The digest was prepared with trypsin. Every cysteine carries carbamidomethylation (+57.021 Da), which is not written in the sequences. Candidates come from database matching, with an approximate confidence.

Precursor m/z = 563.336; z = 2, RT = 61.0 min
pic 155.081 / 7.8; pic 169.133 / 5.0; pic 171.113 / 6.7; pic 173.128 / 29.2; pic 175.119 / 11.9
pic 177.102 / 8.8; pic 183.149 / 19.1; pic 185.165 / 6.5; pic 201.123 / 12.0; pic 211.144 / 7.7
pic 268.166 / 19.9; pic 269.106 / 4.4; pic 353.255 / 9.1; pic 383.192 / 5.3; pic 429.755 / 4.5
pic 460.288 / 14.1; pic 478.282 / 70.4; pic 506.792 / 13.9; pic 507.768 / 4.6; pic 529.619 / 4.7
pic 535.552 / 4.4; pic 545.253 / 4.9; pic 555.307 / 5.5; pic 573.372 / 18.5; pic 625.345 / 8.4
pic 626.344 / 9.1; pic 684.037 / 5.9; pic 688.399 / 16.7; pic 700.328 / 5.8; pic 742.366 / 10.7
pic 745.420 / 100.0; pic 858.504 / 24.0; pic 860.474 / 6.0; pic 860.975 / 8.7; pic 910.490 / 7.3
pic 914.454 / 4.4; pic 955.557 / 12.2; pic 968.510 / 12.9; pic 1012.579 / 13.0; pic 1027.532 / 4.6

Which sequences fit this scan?
* LGPLGDLATLR	firm, 99%

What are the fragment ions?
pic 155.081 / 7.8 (internal GP); pic 169.133 / 5.0 (none); pic 171.113 / 6.7 (b2); pic 173.128 / 29.2 (none); pic 175.119 / 11.9 (y1)
pic 177.102 / 8.8 (none); pic 183.149 / 19.1 (internal PL-28); pic 185.165 / 6.5 (none); pic 201.123 / 12.0 (none); pic 211.144 / 7.7 (internal PL)
pic 268.166 / 19.9 (b3); pic 269.106 / 4.4 (none); pic 353.255 / 9.1 (none); pic 383.192 / 5.3 (internal PLGD); pic 429.755 / 4.5 (y8^2)
pic 460.288 / 14.1 (y4); pic 478.282 / 70.4 (y9^2); pic 506.792 / 13.9 (y10^2); pic 507.768 / 4.6 (none); pic 529.619 / 4.7 (none)
pic 535.552 / 4.4 (none); pic 545.253 / 4.9 (none); pic 555.307 / 5.5 (none); pic 573.372 / 18.5 (y5); pic 625.345 / 8.4 (none)
pic 626.344 / 9.1 (none); pic 684.037 / 5.9 (none); pic 688.399 / 16.7 (y6); pic 700.328 / 5.8 (none); pic 742.366 / 10.7 (none)
pic 745.420 / 100.0 (y7); pic 858.504 / 24.0 (y8); pic 860.474 / 6.0 (none); pic 860.975 / 8.7 (none); pic 910.490 / 7.3 (none)
pic 914.454 / 4.4 (none); pic 955.557 / 12.2 (y9); pic 968.510 / 12.9 (none); pic 1012.579 / 13.0 (y10); pic 1027.532 / 4.6 (none)

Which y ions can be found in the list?
y1, y4, y5, y6, y7, y8, y9 and y10.

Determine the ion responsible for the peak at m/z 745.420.
The signal at m/z 745.420 corresponds to y7, namely the last 7 residues (GDLATLR), charge 1+.

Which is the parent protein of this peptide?
Sec7 domain-containing protein (TGME49_266830, S8EVZ6), residues 2991 to 3001.

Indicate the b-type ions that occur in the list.
b2 and b3.